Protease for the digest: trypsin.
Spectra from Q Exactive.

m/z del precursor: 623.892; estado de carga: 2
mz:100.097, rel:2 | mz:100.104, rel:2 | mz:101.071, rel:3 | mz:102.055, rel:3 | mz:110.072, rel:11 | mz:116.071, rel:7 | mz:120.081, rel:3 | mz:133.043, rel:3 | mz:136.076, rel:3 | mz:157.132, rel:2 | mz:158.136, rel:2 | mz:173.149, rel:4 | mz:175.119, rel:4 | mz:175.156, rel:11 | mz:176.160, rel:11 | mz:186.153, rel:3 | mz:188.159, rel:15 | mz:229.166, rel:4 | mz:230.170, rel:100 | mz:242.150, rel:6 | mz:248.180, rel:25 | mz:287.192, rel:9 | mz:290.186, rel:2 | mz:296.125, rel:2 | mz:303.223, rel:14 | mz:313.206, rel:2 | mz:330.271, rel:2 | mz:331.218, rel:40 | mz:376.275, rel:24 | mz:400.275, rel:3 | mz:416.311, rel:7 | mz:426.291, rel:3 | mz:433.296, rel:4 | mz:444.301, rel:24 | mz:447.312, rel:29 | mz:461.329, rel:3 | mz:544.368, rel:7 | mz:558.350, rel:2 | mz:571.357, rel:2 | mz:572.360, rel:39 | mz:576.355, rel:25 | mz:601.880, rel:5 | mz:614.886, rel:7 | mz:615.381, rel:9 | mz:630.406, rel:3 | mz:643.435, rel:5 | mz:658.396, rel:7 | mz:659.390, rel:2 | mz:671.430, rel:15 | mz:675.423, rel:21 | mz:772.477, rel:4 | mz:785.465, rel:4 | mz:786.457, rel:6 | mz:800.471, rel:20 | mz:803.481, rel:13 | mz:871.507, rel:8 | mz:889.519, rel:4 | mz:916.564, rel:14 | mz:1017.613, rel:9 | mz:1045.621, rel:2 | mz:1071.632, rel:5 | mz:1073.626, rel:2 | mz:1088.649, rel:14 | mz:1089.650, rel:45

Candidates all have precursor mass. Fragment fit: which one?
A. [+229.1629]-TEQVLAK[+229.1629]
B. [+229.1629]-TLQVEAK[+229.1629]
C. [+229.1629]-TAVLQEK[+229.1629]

Answer: B, [+229.1629]-TLQVEAK[+229.1629]. The number of matched b and y ions is 6 for A, 12 for B and 4 for C.

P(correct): 0.99
Annotation: [(376.28, "y1"), (447.31, "y2"), (576.36, "y3"), (675.42, "y4"), (803.48, "y5"), (916.56, "y6"), (331.22, "b1"), (444.30, "b2"), (572.36, "b3"), (671.43, "b4"), (800.47, "b5"), (871.51, "b6"), (558.35, "y3-H2O"), (658.40, "y4-NH3"), (785.47, "y5-H2O"), (786.46, "y5-NH3"), (426.29, "b2-H2O"), (303.22, "a1"), (416.31, "a2"), (544.37, "a3"), (643.44, "a4"), (772.48, "a5"), (614.89, "prec-H2O++"), (615.38, "prec-NH3++"), (242.15, "LQ internal"), (101.07, "imm Q"), (102.06, "imm E"), (230.17, "cleaved tag")]